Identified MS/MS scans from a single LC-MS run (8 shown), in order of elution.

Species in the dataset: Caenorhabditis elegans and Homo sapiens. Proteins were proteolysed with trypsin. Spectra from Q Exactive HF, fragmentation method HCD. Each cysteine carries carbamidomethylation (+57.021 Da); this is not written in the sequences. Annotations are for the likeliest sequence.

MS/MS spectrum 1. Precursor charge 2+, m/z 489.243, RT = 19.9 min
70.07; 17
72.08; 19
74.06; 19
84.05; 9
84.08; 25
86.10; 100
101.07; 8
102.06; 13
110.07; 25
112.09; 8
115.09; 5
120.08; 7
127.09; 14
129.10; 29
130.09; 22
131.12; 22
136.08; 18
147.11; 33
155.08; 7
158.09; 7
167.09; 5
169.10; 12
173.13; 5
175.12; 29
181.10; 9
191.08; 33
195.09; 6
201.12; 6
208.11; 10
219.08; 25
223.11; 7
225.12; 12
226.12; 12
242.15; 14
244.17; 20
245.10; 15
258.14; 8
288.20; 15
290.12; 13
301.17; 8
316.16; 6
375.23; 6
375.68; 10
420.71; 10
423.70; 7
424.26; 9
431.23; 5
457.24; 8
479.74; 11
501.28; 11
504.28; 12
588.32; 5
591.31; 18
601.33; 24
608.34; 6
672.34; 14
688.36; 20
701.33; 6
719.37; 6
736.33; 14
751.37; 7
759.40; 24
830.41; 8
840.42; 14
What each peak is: 175.12 (y1 +R); 375.23 (y3 +TV); 504.28 (y4 +E); 601.33 (y5 +P); 301.17 (y5 2+); 688.36 (y6 +S); 759.40 (y7 +A); 219.08 (b2 +M[Oxidation]A); 290.12 (b3 +A); 158.09 (y1-NH3); 155.08 (b2-CH4SO); 226.12 (b3-CH4SO); 191.08 (a2); 457.24 (precursor-CH4SO 2+); 70.07 (imm P); 72.08 (imm V); 74.06 (imm T); 84.05 (imm E-H2O); 102.06 (imm E); 112.09 (imm R-NH3)
Leading candidate: M[Oxidation]AASPETVR
Conf.: 90%
Next best: none in contention
Share of listed intensity explained: 34%; Source protein: Peptidase M3A/M3B catalytic domain-containing protein (eelo-2, O62512); Position in protein: 360-368; Organism: Caenorhabditis elegans

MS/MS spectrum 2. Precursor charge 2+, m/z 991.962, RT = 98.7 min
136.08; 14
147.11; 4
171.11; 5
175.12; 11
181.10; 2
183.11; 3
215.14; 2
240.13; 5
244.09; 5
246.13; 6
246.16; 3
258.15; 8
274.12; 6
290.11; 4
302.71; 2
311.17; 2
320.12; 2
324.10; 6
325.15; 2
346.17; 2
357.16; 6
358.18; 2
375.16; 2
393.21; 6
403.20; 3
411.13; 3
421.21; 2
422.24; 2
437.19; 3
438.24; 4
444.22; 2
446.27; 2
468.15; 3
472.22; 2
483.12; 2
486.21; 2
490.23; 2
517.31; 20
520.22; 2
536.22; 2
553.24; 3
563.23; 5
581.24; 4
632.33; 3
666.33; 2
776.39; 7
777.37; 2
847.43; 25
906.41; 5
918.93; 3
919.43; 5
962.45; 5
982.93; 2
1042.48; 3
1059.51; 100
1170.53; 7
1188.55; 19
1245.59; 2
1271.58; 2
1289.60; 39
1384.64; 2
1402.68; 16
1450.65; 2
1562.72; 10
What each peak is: 175.12 (y1 +R); 446.27 (y4 +ASI); 517.31 (y5 +A); 776.39 (y8 +GSD); 847.43 (y9 +A); 962.45 (y10 +D); 1059.51 (y11 +P); 1188.55 (y12 +E); 1289.60 (y13 +T); 1402.68 (y14 +L); 1562.72 (y15 +C); 171.11 (b2 +LG); 258.15 (b3 +S); 421.21 (b4 +Y); 581.24 (b5 +C); 1042.48 (y11-NH3); 1170.53 (y12-H2O); 1271.58 (y13-H2O); 240.13 (b3-H2O); 403.20 (b4-H2O); 563.23 (b5-H2O); 906.41 (b8-H2O); 393.21 (a4); 553.24 (a5); 215.14 (int(LT)); 244.09 (int(DAG)); 246.13 (int(CL-CO)); 274.12 (int(CL)); 324.10 (int(YC)); 411.13 (int(SYC)); 437.19 (int(YCL)); 136.08 (imm Y)
Leading candidate: LGSYCLTEPDAGSDAASIR
Conf.: 99%
Next best: none in contention
Share of listed intensity explained: 81%; Source protein: Isobutyryl-CoA dehydrogenase, mitochondrial (acdh-9, Q95YB2); Position in protein: 141-159; Organism: Caenorhabditis elegans

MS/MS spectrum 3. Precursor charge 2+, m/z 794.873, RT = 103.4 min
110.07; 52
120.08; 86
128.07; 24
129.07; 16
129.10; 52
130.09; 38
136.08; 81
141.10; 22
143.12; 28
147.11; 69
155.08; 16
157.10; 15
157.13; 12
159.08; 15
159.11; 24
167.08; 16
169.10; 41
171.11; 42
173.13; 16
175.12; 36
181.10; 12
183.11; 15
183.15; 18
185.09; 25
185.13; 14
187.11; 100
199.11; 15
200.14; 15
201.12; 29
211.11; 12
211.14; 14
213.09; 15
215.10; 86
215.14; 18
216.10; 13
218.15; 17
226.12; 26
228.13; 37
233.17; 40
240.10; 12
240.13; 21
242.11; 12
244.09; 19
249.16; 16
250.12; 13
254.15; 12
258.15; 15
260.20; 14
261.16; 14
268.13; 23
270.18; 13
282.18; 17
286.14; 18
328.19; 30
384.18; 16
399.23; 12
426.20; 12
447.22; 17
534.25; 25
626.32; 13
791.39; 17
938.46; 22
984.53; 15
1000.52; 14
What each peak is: 147.11 (y1 +K); 447.22 (y4 +GNE); 534.25 (y5 +S); 791.39 (y8 +GSL); 938.46 (y9 +F); 261.16 (b2 +LF); 129.10 (y1-H2O); 130.09 (y1-NH3); 258.15 (y2-H2O); 233.17 (a2); 120.08 (imm F)
Leading candidate: LFDQM[Oxidation]FGSLSGNEK
Conf.: 90%
Next best: none in contention
Share of listed intensity explained: 24%; Source protein: PLD phosphodiesterase domain-containing protein (CELE_E04F6.4, Q19056); Position in protein: 362-375; Organism: Caenorhabditis elegans

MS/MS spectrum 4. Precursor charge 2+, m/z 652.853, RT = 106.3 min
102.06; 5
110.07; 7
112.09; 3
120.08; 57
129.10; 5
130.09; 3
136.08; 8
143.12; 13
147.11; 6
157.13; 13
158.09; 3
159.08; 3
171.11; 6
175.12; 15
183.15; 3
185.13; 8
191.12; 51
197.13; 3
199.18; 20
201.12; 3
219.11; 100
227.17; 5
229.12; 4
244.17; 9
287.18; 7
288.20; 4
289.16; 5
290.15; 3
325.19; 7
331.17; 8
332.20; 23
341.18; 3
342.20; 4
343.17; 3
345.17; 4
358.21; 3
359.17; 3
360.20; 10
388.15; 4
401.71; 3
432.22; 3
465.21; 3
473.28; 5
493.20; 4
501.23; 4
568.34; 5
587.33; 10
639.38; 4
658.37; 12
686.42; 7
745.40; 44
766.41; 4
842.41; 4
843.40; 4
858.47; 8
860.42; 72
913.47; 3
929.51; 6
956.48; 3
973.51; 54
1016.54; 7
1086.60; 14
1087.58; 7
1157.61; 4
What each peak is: 175.12 (y1 +R); 289.16 (y2 +N); 360.20 (y3 +A); 473.28 (y4 +I); 587.33 (y5 +N); 658.37 (y6 +A); 745.40 (y7 +S); 860.42 (y8 +D); 973.51 (y9 +I); 1086.60 (y10 +I); 219.11 (b2 +FA); 332.20 (b3 +I); 1016.54 (b10); 158.09 (y1-NH3); 842.41 (y8-H2O); 843.40 (y8-NH3); 956.48 (y9-NH3); 191.12 (a2); 157.13 (int(AI-CO)); 159.08 (int(SA)); 185.13 (int(AI)); 199.18 (int(II-CO)); 201.12 (int(ID-CO)); 227.17 (int(II)); 229.12 (int(ID)); 342.20 (int(IID)); 388.15 (int(DSAN)); 112.09 (imm R-NH3); 120.08 (imm F)
Leading candidate: FAIIDSANIANR
Conf.: 99%
Next best: none in contention
Share of listed intensity explained: 76%; Source protein: Chromatin target of PRMT1 protein C-terminal domain-containing protein (aly-1, Q17561); Position in protein: 142-153; Organism: Caenorhabditis elegans
Probable second peptide in the scan: AFASAGDGLVELR, charge 2, m/z 653.35; its peaks: 288.20 (y2); 290.15 (b3); 686.42 (y6); 858.47 (y8); 929.51 (y9)

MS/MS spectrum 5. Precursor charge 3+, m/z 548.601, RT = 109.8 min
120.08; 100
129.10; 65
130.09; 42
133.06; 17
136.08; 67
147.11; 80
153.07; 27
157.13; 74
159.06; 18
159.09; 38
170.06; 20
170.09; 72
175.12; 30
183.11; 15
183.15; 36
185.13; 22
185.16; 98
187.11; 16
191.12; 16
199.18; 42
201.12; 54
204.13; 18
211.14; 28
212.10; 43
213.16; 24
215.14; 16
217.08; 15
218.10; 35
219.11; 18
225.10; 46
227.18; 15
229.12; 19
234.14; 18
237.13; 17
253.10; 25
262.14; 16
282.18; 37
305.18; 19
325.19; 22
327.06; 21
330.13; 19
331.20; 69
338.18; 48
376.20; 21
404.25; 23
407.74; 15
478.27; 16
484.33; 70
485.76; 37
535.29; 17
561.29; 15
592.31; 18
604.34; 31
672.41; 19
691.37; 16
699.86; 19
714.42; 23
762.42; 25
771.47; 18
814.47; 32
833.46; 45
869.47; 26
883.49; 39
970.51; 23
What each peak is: 147.11 (y1 +K); 234.14 (y2 +S); 331.20 (y3 +P); 478.27 (y4 +F); 592.31 (y5 +N); 691.37 (y6 +V); 762.42 (y7 +A); 833.46 (y8 +A); 970.51 (y9 +H); 485.76 (y9 2+); 535.29 (y10 2+ +V); 699.86 (y13 2+ +DDV); 129.10 (y1-H2O); 130.09 (y1-NH3); 218.10 (a2); 330.13 (int(DDV)); 120.08 (imm F)
Leading candidate: NMDDVVHAAVNFPSK
Conf.: 99%
Next best: none in contention
Share of listed intensity explained: 31%; Source protein: GTP-binding protein cgp-1 (cgp-1, Q18905); Position in protein: 321-335; Organism: Caenorhabditis elegans

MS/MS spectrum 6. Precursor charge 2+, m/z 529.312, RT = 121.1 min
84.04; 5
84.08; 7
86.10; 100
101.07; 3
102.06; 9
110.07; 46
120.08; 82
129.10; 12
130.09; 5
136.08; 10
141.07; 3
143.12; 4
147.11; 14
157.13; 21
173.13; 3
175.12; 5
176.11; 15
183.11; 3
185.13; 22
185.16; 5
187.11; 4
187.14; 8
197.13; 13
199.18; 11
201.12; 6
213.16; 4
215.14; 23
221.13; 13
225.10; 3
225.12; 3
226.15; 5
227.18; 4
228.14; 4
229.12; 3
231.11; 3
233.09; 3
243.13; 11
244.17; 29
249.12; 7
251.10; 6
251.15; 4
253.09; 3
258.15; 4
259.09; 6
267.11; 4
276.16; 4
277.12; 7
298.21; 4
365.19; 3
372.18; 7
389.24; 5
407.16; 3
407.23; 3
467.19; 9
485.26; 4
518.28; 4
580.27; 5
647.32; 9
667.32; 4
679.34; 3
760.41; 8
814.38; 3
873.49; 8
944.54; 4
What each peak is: 147.11 (y1 +K); 276.16 (y2 +E); 389.24 (y3 +L); 518.28 (y4 +E); 647.32 (y5 +E); 760.41 (y6 +I); 873.49 (y7 +L); 944.54 (y8 +A); 185.13 (b2 +LA); 298.21 (b3 +L); 129.10 (y1-H2O); 130.09 (y1-NH3); 258.15 (y2-H2O); 157.13 (a2); 372.18 (int(IEE)); 485.26 (int(LIEE)); 84.04 (imm E-H2O); 84.08 (imm K-NH3); 86.10 (imm L/I); 102.06 (imm E)
Leading candidate: LALIEELEK
Conf.: 99%
Next best: none in contention
Share of listed intensity explained: 39%

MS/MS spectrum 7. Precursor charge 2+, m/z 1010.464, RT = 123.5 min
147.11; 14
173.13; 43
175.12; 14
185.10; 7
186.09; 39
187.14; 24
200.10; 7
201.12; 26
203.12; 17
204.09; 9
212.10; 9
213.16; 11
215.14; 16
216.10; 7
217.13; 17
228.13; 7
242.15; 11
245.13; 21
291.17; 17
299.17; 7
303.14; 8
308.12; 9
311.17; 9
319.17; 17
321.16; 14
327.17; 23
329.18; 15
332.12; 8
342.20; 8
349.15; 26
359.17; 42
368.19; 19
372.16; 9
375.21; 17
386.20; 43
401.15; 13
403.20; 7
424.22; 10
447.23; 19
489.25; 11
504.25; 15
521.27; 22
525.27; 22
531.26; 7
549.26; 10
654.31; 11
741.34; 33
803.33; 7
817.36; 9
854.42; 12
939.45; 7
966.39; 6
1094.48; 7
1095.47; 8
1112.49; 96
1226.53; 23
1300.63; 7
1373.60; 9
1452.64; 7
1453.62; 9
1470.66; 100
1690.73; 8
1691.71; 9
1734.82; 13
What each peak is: 147.11 (y1 +K); 375.21 (y3 +PM); 489.25 (y4 +N); 939.45 (y8); 1300.63 (y11 +FDV); 1691.71 (y14 +DM[Oxidation]E); 215.14 (b2 +TI); 329.18 (b3 +N); 311.17 (b3-H2O); 187.14 (a2)
Leading candidate: TINDM[Oxidation]EFDVSYTVNPMK
Conf.: 90%
Next best: none in contention
Share of listed intensity explained: 12%; Source protein: Chondroitin sulfate proteoglycan 4 (cpg-24, Q8WSN8); Position in protein: 142-158; Organism: Caenorhabditis elegans

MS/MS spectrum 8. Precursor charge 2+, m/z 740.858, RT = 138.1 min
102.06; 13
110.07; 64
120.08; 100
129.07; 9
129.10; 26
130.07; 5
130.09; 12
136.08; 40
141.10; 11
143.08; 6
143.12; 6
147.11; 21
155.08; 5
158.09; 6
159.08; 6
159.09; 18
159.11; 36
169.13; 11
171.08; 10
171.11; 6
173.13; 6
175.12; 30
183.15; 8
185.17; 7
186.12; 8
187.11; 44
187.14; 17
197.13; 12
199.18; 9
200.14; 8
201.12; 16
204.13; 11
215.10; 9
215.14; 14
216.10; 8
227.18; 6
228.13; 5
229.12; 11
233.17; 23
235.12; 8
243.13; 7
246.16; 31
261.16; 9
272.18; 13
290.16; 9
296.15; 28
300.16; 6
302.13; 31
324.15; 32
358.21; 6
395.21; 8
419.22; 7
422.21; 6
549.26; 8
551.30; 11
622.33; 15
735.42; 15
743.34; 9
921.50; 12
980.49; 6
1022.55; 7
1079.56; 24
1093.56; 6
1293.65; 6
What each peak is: 147.11 (y1 +K); 204.13 (y2 +G); 422.21 (y4 +AM[Oxidation]); 324.15 (b2 +HW); 129.10 (y1-H2O); 130.09 (y1-NH3); 186.12 (y2-H2O); 187.11 (y2-NH3); 358.21 (y4-CH4SO); 980.49 (y9-CH4SO); 1093.56 (y10-CH4SO); 419.22 (b3-H2O); 296.15 (a2); 110.07 (imm H); 120.08 (imm F); 159.09 (imm W)
Leading candidate: HWIFNVFDAM[Oxidation]GK
Conf.: 90%
Next best: none in contention
Share of listed intensity explained: 40%; Source protein: Nose resistant to fluoxetine protein 6 (nrf-6, Q09225); Position in protein: 152-163; Organism: Caenorhabditis elegans